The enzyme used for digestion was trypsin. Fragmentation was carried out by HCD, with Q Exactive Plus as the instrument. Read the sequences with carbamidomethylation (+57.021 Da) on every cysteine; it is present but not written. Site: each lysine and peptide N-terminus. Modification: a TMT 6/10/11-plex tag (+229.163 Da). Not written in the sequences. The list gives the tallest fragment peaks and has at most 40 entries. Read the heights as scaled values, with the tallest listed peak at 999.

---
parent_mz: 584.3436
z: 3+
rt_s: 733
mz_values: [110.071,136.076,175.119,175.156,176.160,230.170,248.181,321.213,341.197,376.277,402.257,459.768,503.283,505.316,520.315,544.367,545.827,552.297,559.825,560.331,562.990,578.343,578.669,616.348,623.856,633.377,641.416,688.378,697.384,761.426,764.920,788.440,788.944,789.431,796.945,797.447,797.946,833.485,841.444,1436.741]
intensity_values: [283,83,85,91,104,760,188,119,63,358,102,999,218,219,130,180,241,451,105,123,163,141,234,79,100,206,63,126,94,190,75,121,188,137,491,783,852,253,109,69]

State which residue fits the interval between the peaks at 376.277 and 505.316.
Observed 129.039, residue mass 129.043, matched to glutamate (E).

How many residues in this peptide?
9 amino acid residues.

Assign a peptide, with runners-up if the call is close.
SKEDSIQEK 0.99

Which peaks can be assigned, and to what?
b4^2 459.77, cleaved tag 230.17, y1 376.28, y5 833.49, prec-NH3^3 578.67, y2 505.32, b5^2 503.28, y3 633.38, prec-H2O^3 578.34, b8^2 688.38, b6^2 13C 560.33, b6^2 559.83, b3^2 402.26, b7^2 623.86, y3-NH3 616.35

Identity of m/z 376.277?
mz=376.277; ion=y1; description=the last residue (K), charge 1+

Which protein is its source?
Tyrosine-protein kinase (HCK, A0A8V0YLF4), residues 17 to 25.